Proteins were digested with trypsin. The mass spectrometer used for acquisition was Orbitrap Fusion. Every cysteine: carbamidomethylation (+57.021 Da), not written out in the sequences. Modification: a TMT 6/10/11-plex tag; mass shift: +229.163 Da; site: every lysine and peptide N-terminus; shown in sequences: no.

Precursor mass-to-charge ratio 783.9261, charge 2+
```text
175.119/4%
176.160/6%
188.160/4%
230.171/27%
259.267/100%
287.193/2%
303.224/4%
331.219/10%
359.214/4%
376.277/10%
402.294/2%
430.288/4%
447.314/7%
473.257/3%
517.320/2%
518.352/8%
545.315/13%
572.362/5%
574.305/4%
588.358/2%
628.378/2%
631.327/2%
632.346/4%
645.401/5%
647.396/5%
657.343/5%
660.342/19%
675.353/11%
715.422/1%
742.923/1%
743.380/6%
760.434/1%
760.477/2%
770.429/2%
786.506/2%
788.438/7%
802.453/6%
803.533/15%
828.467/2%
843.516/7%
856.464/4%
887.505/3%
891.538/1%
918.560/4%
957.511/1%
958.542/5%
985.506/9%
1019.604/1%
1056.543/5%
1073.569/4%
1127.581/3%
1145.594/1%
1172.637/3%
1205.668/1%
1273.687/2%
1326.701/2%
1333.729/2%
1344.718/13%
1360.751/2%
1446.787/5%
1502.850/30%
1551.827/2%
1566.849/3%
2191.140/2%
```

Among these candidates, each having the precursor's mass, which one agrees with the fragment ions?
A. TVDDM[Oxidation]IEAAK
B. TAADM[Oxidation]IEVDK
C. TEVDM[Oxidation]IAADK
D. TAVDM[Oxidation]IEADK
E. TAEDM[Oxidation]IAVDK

A = TVDDM[Oxidation]IEAAK. Count the b and y ions that match: 9 for A, 2 for B, 2 for C, 2 for D and 2 for E.

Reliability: confident
Peaks accounted for: 230.17 [intact tag] | 303.22 [a1] | 331.22 [b1] | 376.28 [y1] | 402.29 [a2] | 430.29 [b2] | 447.31 [y2] | 517.32 [a3] | 518.35 [y3] | 545.32 [b3] | 632.35 [a4] | 647.40 [y4] | 660.34 [b4] | 743.38 [b5-CH4SO] | 760.48 [y5] | 843.52 [y6-CH4SO] | 856.46 [b6-CH4SO] | 958.54 [y7-CH4SO] | 985.51 [b7-CH4SO] | 1056.54 [b8-CH4SO] | 1127.58 [b9-CH4SO] | 1172.64 [y9-CH4SO] | 1566.85 [prec]
Probably co-isolated: ENTTIVEGAGETDKISAR (3+), giving 175.12 [y1] | 473.26 [b2] | 574.31 [b3] | 675.35 [b4] | 788.44 [b5] | 803.53 [y5] | 887.51 [b6] | 918.56 [y6] | 1019.60 [y7] | 1073.57 [b8] | 1205.67 [y9] | 1333.73 [y11]